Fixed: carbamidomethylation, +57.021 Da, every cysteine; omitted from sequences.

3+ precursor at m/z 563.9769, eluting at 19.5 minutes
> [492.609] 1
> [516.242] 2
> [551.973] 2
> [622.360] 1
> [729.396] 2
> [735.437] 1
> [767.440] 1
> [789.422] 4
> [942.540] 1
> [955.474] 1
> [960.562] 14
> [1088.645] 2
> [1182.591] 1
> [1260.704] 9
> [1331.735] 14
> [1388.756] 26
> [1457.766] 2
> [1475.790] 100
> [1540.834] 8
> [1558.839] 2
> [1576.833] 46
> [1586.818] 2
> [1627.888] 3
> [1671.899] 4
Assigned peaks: 622.360 y_5, 735.437 y_6 +I, 960.562 y_8 +PQ, 1088.645 y_9 +K, 1260.704 y_11 +GD, 1331.735 y_12 +A, 1388.756 y_13 +G, 1475.790 y_14 +S, 1576.833 y_15 +T, 955.474 b_10, 942.540 y_8-H2O, 1457.766 y_14-H2O, 729.396 y_14-H2O^2, 1558.839 y_15-H2O
Potential peptides:
1) ITSGAGDKPQITVQFK (confidence 0.99)
Modified residues: none; Formula: C75H124N20O24; Calculated monoisotopic mass: 1688.9097 Da; Precursor mass error: -0.5 ppm; Bond coverage: 9 of 15; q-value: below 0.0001; Order not fixed by the main ion series: G6-D7, P9-Q10, T12-K16

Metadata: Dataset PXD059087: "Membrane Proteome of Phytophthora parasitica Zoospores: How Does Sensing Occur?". Material from Phytophthora nicotianae was analysed. Sample details: material: zoospore flagella membrane fraction; time: zoospore stage; medium: V8 liquid medium, then 2% water agar for 7 days, zoospores released in water; extract: membrane-enriched (Mem-PER), SDS-PAGE gel band in-gel tryptic digest. Cleaved with trypsin. Instrument: timsTOF Pro.